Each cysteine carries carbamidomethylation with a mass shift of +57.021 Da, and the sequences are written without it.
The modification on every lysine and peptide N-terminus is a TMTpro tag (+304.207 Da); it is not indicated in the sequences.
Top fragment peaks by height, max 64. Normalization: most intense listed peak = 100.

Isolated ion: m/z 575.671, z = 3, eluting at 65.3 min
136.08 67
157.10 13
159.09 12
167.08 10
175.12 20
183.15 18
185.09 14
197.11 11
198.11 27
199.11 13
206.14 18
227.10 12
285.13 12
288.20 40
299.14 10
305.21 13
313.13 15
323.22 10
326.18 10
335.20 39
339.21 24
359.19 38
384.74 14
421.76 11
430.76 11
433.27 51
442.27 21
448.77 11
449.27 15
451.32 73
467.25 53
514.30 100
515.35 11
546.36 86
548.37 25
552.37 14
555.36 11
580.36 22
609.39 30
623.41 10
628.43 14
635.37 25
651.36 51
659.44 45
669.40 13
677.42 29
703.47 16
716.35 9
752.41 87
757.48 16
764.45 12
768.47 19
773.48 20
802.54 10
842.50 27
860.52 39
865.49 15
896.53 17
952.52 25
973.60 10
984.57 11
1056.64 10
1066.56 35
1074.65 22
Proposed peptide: QLLNSITHPEIR (99%)
Modified residues: only the fixed ones
Molecular formula: C70[13C]7H130N20[15N]2O22
Intensity explained: 46%
Backbone bonds with an ion: 10 of 11
Protein match: Dephospho-CoA kinase domain-containing protein (Dcakd, Q8BHC4)
Observed mass: 1723.991 Da
Stretches of unproven order: P9-E10
Peak annotations:
175.12: y1
199.11: int PE-CO
227.10: int PE
288.20: y2
305.21: intact tag
326.18: y5^2+
433.27: b1
514.30: y4
546.36: b2
651.36: y5
659.44: b3
752.41: y6
773.48: b4
842.50: b5-H2O
860.52: b5
865.49: y7
952.52: y8
973.60: b6
1056.64: b7-H2O
1066.56: y9
1074.65: b7

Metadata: This one is from Mus musculus. The sample: extract: streptavidin-enriched biotinylated proteins; fraction: fraction 8. The digest was prepared with trypsin. Fragmentation by HCD.